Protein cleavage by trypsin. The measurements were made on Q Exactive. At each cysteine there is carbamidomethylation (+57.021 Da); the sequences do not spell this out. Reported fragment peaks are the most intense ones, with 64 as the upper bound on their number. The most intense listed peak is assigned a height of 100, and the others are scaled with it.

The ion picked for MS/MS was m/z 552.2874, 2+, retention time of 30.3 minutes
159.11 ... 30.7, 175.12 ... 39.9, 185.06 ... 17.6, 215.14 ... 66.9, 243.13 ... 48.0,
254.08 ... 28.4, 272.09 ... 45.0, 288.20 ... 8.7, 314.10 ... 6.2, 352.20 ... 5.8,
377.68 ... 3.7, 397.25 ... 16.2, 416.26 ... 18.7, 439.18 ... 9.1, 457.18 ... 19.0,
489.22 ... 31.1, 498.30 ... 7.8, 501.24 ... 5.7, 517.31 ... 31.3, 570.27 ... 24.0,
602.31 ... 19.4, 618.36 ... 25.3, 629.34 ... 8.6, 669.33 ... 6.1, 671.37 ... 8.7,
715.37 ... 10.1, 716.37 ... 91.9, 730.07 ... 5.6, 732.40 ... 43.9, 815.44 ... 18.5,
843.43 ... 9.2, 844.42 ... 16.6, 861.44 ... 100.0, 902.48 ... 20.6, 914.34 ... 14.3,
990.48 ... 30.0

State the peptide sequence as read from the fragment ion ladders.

The precursor is at m/z 552.2874, its charge is 2+, and its neutral mass is 1102.560 Da.

Reading the y ions from the C-terminus, with water plus a proton (19.018) as the start:
y1 175.12: +156.10 = R
y2 288.20: +113.08 = L/I
y3 416.26: +128.06 = Q
y4 517.31: +101.05 = T
y5 618.36: +101.05 = T
y6 732.40: +114.04 = N
y7 861.44: +129.04 = E
y8 990.48: +129.04 = E
Step from the final y ion to the whole peptide (MH+): 113.09 = L/I

Calculated mass 1102.562 Da; matched peptide LEENTTQLR. The ladders do not distinguish L from I.

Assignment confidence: 99%
Assignments:
  175.12 y1+
  288.20 y2+
  416.26 y3+
  517.31 y4+
  618.36 y5+
  732.40 y6+
  861.44 y7+
  990.48 y8+
  243.13 b2+
  715.37 y6-NH3+
  843.43 y7-H2O+
  844.42 y7-NH3+
  215.14 a2+